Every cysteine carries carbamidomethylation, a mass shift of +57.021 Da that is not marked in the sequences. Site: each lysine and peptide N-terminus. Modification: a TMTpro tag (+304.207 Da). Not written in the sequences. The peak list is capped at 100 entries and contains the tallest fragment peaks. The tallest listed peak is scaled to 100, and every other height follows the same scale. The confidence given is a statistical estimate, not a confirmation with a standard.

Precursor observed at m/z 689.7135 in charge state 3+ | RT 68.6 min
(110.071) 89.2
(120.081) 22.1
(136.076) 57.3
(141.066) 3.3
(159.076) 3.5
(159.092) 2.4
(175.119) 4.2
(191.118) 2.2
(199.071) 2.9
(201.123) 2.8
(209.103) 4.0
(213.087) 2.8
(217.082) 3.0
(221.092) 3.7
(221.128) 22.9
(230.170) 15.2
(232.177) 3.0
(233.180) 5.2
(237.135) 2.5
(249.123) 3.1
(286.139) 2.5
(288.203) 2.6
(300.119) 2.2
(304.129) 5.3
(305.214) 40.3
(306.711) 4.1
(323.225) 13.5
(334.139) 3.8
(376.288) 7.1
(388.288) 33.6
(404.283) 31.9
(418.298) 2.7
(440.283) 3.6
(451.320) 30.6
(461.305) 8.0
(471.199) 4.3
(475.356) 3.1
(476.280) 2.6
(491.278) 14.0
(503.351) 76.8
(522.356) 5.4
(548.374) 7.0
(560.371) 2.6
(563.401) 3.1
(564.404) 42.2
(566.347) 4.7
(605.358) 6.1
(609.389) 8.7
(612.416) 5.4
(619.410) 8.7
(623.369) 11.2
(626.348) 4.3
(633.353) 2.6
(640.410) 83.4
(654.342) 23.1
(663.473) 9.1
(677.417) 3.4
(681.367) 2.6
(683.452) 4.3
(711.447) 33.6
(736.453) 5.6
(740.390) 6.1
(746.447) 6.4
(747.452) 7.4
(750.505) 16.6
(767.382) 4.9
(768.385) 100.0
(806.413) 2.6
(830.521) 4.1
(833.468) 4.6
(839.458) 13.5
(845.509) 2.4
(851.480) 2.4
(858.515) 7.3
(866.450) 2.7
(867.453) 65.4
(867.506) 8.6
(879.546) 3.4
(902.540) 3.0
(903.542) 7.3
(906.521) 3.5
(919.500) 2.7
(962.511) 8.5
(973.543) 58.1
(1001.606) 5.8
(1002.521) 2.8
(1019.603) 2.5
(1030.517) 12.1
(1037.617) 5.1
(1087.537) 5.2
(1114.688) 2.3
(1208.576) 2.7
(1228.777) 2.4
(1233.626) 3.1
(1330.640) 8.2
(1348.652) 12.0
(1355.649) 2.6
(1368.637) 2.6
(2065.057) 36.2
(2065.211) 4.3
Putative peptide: EGYNVYGTESVKI
Match confidence: confident, 99%
Other candidates: none in contention
PTMs: only the fixed ones | Elemental formula: C81[13C]14H149N17[15N]4O29 | Precursor error: +0.3 ppm | Explained intensity: 34% | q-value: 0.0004 | Species: Rattus norvegicus | Order taken from the database: E1-G2, K12-I13
Ions assigned: y2 564.404 | y3 663.473 | y4 750.505 | y5 879.546 | y7 1037.617 | b2 491.278 | b3 654.342 | b4 768.385 | b5 867.453 | b6 1030.517 | b7 1087.537 | y7-H2O 1019.603 | a3 626.348 | a4 740.390 | a5 839.458 | a6 1002.521 | int(SVK) 619.410 | imm(Y) 136.076 | intact tag 305.214

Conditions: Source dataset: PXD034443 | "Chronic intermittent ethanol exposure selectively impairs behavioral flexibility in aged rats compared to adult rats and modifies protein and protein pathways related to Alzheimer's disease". Sample organism: Rattus norvegicus. The sample: material: hippocampus; time: young adult (8 weeks old at start); tmt mix: ethanol gavage and water gavage rats; fraction: 23. The sample was digested using trypsin. Analysis was carried out on Q Exactive HF.